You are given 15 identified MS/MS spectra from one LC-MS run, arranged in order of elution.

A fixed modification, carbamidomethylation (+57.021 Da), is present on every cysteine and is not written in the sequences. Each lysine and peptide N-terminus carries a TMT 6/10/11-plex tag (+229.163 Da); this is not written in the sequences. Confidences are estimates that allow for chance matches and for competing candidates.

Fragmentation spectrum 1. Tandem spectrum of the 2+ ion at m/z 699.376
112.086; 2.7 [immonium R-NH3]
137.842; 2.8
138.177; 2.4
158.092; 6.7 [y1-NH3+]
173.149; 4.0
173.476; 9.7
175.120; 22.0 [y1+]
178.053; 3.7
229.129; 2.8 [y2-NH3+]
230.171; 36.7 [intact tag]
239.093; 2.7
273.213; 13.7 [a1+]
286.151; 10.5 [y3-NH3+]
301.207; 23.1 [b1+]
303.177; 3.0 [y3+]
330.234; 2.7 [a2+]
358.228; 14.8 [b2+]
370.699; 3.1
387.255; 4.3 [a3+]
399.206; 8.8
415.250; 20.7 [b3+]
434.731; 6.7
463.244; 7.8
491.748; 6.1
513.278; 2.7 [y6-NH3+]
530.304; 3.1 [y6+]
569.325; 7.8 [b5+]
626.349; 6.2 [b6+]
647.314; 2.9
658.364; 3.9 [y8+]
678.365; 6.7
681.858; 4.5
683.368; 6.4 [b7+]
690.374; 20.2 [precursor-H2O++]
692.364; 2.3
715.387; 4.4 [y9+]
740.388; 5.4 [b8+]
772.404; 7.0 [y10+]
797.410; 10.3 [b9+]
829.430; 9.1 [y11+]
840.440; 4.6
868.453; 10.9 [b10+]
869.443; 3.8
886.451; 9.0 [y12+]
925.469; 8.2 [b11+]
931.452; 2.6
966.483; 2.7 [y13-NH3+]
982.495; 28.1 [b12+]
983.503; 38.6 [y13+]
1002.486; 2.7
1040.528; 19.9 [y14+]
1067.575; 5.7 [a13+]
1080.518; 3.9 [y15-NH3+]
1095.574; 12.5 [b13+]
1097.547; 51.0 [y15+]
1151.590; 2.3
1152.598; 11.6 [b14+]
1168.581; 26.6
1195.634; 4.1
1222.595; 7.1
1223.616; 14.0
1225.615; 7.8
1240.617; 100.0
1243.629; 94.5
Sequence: AGGPGGGGGAGGLGAR
Est. probability: 0.99
Modifications: only the fixed ones | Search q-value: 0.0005 | From protein: Uncharacterized protein (CHLRE_17g707100v5, A0A2K3CPB5)

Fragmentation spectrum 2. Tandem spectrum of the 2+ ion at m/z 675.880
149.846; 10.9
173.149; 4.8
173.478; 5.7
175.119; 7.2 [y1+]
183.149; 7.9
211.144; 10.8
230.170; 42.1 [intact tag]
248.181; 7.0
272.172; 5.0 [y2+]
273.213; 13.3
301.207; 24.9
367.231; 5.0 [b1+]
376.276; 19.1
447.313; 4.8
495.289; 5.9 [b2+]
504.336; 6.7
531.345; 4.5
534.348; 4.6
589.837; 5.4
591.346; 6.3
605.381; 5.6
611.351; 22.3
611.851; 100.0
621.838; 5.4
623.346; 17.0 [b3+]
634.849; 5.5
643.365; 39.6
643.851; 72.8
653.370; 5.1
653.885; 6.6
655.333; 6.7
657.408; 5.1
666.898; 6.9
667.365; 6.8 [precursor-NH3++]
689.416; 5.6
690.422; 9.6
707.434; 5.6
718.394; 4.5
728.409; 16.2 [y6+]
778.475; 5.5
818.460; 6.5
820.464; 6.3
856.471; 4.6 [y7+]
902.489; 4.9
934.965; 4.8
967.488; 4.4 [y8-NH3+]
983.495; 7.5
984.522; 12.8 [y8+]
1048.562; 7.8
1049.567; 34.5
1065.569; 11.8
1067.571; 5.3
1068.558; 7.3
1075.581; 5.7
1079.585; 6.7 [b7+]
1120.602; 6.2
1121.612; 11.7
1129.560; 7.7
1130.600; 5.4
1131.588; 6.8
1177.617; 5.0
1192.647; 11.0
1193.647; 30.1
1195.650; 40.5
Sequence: HQQPPYVPR
Est. probability: 0.90
Modifications: only the fixed ones | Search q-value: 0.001 | From protein: Phototropin (PHOT, Q8LPD9)

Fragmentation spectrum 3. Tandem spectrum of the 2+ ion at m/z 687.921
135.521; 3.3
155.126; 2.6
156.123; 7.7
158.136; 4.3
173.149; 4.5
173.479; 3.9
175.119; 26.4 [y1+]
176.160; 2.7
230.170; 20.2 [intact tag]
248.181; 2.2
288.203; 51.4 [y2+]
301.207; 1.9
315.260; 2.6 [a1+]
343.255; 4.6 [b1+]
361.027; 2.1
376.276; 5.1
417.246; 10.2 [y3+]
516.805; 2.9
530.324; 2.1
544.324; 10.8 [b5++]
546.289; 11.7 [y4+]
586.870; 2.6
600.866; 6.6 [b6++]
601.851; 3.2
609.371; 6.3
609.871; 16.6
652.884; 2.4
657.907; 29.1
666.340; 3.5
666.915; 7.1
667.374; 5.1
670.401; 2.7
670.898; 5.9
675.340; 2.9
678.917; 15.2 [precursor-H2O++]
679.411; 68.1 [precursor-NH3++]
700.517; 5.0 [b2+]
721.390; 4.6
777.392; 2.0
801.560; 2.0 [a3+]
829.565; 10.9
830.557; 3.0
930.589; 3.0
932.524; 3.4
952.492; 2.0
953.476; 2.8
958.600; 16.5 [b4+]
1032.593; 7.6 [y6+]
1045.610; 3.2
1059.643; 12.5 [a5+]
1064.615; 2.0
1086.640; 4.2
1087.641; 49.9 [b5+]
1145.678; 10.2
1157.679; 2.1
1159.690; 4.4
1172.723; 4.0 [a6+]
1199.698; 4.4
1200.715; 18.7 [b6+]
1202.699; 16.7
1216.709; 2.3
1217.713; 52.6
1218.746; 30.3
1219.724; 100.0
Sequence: LKEEELR
Est. probability: 0.99
Modifications: only the fixed ones | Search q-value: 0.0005 | From protein: Uncharacterized protein (CHLRE_17g721250v5, A0A2K3CQB1)

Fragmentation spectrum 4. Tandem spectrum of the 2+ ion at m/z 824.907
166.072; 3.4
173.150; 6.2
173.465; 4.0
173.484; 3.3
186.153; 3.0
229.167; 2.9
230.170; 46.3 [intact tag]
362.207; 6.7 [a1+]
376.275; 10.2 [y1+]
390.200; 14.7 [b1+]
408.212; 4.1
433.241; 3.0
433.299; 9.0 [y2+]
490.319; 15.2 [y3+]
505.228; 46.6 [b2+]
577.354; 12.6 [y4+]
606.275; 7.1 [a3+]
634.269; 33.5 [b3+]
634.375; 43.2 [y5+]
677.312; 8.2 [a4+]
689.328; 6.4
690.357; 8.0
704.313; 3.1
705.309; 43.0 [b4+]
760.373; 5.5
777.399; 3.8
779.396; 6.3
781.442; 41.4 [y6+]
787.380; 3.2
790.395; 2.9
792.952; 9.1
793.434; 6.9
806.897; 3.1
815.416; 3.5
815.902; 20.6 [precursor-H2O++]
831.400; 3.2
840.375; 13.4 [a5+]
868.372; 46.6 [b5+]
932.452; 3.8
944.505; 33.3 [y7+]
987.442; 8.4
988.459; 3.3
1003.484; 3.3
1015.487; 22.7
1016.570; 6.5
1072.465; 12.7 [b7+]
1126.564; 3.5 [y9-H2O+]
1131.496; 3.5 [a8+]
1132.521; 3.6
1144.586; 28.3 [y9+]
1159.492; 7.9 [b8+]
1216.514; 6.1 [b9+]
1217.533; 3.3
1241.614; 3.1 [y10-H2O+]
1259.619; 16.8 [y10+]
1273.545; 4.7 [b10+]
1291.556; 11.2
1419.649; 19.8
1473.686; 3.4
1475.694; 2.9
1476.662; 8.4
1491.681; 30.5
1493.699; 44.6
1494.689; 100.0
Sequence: CDEAYFGSGGK
Est. probability: 0.99
Modifications: only the fixed ones | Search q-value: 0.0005 | From protein: Flagellar associated protein (CHLRE_14g614850v5, A0A2K3CXH6)

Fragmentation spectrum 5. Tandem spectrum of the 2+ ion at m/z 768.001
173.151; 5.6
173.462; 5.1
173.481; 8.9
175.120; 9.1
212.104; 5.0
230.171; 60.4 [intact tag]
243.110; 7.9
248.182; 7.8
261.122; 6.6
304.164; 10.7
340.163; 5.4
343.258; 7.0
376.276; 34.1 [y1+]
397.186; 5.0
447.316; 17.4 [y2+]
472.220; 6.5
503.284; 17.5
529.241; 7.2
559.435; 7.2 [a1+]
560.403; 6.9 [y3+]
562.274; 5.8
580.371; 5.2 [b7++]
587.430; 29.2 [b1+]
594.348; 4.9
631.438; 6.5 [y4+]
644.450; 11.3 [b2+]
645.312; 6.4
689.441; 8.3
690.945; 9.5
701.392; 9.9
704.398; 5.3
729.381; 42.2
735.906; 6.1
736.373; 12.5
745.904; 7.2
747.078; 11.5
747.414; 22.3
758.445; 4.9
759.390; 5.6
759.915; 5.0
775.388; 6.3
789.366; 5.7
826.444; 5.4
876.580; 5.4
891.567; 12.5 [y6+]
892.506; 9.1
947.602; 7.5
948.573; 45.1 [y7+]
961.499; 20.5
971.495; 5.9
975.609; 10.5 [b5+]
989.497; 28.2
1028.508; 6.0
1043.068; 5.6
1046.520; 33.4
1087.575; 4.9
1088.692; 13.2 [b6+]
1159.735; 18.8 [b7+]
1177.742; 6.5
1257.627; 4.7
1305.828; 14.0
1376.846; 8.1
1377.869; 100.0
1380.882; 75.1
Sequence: KGPYALAK
Est. probability: 0.99
Modifications: only the fixed ones | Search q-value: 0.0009

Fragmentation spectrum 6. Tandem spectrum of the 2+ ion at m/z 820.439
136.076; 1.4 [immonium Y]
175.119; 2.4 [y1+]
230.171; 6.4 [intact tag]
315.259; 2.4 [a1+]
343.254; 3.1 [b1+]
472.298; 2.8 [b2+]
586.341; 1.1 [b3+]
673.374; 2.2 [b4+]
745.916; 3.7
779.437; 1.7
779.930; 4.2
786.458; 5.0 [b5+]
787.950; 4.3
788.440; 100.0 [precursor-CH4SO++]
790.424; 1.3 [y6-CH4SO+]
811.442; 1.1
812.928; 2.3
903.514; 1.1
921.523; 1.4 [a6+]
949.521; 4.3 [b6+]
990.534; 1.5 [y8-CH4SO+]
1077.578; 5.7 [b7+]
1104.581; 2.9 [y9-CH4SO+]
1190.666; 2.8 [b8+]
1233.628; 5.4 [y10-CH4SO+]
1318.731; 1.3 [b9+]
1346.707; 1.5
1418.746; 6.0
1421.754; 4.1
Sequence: IENSLYQIQM(+15.99)R
Est. probability: 0.99
Modifications: oxidation on M10 | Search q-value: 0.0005 | From protein: Transmembrane 9 superfamily member (CHLRE_10g439850v5, A8IIL1)

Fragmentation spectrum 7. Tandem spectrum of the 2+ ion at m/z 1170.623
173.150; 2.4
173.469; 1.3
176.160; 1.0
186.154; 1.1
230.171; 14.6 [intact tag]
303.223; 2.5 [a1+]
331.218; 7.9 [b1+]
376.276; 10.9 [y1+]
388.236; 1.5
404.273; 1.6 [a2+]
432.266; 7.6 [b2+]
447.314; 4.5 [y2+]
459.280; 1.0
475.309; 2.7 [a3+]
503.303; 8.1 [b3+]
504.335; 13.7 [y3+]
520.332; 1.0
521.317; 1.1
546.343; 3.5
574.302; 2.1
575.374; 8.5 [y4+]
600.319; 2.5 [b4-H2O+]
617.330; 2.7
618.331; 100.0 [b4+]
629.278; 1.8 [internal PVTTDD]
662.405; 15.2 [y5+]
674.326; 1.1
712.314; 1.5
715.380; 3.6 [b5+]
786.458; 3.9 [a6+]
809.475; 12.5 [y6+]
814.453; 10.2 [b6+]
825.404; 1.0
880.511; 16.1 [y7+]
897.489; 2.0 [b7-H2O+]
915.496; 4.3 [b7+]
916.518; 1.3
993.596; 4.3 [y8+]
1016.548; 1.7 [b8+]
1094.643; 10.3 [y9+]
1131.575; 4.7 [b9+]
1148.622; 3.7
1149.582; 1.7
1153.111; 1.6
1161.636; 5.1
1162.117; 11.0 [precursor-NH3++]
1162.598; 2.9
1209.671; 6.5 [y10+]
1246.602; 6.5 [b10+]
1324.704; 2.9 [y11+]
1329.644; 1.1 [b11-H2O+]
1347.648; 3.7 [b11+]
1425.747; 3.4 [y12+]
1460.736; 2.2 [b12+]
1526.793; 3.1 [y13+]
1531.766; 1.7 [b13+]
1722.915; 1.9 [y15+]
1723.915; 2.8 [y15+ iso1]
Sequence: TTADPVTTDDTIAFSAGAK
Est. probability: 0.99
Modifications: only the fixed ones | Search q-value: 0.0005

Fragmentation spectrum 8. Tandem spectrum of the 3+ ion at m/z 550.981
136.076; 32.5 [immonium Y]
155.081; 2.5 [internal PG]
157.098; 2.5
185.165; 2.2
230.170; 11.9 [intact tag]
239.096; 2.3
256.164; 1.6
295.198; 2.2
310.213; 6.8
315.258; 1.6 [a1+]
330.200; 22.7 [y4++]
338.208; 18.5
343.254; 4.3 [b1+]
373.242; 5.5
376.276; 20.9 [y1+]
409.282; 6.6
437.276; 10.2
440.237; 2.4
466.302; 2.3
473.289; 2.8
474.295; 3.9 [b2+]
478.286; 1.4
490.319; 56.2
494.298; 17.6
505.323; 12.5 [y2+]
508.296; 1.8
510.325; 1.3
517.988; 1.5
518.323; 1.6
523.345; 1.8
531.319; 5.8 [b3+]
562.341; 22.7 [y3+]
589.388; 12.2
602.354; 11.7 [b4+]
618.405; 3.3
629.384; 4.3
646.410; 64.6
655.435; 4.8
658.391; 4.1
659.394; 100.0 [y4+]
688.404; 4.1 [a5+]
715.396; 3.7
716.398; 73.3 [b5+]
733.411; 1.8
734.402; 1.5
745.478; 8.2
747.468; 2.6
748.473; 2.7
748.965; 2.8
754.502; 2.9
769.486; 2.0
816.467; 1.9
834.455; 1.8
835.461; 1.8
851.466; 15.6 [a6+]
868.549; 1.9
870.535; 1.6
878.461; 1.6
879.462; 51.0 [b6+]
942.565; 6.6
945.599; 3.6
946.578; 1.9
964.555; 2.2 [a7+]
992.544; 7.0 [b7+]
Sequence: IMGANYIPGEK
Est. probability: 0.99
Modifications: only the fixed ones | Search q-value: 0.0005 | From protein: Elongation factor Tu, chloroplastic (CHLRE_12g516200v5, A8JHX9)

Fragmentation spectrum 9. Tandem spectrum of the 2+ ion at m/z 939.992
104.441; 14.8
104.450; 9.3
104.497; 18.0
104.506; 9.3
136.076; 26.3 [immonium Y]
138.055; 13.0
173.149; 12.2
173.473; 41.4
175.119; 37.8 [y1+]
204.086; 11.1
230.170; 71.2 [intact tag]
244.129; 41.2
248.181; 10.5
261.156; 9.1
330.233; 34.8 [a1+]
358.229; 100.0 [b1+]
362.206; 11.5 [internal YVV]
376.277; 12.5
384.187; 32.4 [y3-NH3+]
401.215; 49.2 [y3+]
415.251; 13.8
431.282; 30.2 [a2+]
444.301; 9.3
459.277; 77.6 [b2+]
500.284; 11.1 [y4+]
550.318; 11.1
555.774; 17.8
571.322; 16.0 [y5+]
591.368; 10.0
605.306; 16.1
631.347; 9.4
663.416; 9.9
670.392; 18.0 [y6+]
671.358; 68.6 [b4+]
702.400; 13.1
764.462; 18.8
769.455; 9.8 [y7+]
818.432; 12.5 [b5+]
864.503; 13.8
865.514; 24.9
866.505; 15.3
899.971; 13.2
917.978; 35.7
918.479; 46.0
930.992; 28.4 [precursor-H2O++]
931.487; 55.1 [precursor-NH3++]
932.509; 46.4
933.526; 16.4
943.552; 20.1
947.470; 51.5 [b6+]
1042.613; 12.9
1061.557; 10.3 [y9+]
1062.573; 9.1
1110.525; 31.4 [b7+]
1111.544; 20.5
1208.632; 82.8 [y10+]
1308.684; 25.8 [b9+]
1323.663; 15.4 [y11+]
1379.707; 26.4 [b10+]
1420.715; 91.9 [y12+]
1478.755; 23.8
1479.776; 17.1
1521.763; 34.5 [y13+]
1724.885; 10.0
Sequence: QTPDFEYVVAVPER
Est. probability: 0.99
Modifications: only the fixed ones | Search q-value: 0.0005

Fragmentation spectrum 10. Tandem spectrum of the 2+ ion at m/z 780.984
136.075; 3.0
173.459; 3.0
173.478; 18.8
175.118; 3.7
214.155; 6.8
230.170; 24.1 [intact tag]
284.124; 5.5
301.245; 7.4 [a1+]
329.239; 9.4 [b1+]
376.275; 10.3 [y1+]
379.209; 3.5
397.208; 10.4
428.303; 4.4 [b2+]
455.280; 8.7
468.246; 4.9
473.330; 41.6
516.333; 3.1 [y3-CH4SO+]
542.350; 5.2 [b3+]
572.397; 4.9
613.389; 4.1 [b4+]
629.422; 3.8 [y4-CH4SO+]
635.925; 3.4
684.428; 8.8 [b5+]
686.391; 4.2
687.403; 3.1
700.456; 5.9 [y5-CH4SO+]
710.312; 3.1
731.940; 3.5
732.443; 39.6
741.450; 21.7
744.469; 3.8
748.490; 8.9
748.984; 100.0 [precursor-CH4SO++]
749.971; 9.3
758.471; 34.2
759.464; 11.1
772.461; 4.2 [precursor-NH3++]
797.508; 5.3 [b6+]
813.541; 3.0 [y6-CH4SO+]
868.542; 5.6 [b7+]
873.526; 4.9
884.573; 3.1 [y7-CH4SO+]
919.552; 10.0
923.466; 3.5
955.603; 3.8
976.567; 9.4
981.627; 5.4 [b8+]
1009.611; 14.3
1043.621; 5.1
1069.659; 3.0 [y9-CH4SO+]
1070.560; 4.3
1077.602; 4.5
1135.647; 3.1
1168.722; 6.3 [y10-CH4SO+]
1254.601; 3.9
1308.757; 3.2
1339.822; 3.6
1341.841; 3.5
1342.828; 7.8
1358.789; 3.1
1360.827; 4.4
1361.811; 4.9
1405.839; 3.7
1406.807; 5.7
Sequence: VVNAALALGM(+15.99)K
Est. probability: 0.90
Modifications: oxidation on M10 | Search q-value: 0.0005

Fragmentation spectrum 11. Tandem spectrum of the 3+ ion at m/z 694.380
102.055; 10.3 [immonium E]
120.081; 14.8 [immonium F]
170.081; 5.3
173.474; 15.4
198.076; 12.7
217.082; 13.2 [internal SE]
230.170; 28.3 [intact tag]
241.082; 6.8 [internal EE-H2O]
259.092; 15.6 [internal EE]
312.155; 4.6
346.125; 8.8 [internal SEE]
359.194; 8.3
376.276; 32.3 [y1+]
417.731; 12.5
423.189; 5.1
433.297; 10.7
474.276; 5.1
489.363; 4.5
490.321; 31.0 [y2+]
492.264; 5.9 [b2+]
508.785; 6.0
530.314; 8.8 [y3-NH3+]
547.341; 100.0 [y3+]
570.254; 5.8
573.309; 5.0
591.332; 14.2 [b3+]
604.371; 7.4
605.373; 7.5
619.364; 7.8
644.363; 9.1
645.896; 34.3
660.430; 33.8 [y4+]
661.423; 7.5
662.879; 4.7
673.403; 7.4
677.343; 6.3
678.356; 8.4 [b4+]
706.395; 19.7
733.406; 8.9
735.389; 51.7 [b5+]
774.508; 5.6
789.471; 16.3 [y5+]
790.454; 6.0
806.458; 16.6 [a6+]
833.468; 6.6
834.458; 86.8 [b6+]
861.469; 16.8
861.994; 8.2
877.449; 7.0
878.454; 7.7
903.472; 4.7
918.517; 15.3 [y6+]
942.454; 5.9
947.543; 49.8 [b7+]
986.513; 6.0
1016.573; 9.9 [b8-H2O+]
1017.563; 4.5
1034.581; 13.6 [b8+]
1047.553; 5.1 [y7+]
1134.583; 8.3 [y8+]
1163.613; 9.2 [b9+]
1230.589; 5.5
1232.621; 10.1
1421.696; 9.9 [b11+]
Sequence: DFVSGVLSEEELGNK
Est. probability: 0.99
Modifications: only the fixed ones | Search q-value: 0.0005 | From protein: Translation initiation factor eIF2B subunit epsilon (CHLRE_12g502200v5, A0A2K3D371)

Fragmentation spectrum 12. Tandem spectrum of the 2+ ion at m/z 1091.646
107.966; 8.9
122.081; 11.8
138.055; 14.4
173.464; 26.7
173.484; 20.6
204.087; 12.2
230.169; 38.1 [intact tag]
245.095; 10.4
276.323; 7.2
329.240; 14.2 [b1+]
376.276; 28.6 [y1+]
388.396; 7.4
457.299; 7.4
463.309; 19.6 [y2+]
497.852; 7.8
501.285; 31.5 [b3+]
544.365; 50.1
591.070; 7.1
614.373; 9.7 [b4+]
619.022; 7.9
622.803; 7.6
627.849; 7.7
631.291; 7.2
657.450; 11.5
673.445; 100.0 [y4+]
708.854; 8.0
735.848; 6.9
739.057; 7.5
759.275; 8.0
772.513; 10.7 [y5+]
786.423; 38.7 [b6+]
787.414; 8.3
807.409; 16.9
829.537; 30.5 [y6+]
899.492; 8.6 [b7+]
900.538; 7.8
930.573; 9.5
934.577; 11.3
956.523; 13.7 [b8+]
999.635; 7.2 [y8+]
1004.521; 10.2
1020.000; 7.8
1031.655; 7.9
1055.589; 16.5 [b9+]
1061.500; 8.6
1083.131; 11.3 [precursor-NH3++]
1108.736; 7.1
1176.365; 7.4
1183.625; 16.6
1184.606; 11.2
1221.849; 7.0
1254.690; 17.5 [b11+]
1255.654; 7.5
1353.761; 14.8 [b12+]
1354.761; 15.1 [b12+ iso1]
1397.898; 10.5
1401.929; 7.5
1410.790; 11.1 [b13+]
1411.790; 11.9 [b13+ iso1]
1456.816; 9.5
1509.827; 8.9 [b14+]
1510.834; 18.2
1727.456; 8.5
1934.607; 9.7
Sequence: VGDLGDLGVQAVGVPISK
Est. probability: 0.99
Modifications: only the fixed ones | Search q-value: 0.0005 | From protein: Uncharacterized protein (CHLRE_06g251400v5, A8HYN3)

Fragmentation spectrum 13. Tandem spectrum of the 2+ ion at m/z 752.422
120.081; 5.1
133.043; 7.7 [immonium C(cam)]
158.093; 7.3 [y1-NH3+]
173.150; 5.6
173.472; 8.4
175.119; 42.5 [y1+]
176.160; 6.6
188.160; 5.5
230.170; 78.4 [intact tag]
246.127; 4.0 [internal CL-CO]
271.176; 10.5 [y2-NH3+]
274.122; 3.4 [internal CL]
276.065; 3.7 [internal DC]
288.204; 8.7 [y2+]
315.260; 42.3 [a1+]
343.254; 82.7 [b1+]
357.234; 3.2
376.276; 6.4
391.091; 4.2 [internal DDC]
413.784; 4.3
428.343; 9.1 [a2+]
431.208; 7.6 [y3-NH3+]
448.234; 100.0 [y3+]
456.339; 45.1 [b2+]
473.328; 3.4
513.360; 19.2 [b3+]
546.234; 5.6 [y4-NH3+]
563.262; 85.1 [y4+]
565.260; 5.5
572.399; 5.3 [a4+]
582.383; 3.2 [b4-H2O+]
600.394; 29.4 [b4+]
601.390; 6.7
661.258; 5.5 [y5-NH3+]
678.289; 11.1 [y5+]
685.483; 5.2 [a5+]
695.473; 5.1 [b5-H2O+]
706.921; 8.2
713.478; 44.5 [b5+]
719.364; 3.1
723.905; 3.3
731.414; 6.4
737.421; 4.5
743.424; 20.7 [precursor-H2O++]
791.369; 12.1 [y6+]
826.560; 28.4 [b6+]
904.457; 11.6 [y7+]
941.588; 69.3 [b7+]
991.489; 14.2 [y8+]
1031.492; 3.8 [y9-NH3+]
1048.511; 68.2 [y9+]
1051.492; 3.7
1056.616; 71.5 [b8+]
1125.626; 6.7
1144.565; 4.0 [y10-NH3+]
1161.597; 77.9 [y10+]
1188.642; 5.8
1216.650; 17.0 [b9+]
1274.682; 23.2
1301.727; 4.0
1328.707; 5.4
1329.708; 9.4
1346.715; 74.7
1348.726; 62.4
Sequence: LLGSLLDDCLR
Est. probability: 0.99
Modifications: only the fixed ones | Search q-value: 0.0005

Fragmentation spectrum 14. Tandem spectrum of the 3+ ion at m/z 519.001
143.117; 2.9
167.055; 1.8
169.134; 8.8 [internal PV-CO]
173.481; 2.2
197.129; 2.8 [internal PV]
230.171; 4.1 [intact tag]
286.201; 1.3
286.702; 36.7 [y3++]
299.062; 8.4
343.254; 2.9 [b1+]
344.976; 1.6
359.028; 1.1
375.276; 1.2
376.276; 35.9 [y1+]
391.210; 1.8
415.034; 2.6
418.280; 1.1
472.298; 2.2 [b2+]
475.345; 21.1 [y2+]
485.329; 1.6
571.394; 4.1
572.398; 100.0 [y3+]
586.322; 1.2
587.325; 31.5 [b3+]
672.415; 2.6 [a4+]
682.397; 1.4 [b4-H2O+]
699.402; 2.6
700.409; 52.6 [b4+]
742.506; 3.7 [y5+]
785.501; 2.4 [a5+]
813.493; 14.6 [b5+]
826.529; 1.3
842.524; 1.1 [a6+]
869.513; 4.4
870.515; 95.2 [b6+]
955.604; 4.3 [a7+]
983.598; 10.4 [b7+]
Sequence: IEDLIGIPVK
Est. probability: 0.99
Modifications: only the fixed ones | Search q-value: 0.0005 | From protein: Adenylosuccinate synthetase, chloroplastic (PURA, A8IW34)

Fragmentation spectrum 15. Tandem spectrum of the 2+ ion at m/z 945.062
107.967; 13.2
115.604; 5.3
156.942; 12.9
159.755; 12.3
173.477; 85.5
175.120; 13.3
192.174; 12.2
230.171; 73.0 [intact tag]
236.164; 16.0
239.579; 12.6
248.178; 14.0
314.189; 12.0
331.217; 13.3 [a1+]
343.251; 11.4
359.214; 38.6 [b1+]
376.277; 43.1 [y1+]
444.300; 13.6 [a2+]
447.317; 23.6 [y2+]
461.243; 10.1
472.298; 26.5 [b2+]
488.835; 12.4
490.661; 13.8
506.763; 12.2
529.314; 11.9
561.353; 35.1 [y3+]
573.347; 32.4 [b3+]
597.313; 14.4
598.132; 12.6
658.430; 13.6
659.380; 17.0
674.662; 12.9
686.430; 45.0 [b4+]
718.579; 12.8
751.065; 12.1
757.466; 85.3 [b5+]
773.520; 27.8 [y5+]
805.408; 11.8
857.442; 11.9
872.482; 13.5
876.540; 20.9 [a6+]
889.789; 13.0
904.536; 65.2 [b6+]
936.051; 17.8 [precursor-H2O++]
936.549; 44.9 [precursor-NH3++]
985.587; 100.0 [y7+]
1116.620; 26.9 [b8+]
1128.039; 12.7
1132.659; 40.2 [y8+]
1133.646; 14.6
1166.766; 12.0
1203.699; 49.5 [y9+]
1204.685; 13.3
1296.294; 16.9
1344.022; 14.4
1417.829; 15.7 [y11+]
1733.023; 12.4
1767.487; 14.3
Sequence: ELTLAFPDIVNAK
Est. probability: 0.99
Modifications: only the fixed ones | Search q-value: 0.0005

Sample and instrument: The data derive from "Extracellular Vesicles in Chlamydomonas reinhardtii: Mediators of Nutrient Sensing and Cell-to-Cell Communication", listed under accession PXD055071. The sample analysed here came from Chlamydomonas reinhardtii. Sample conditions: material: extracellular vesicles from culture medium. The digestion used trypsin. Mass spectrometer: Orbitrap Fusion. Fragmentation method: HCD.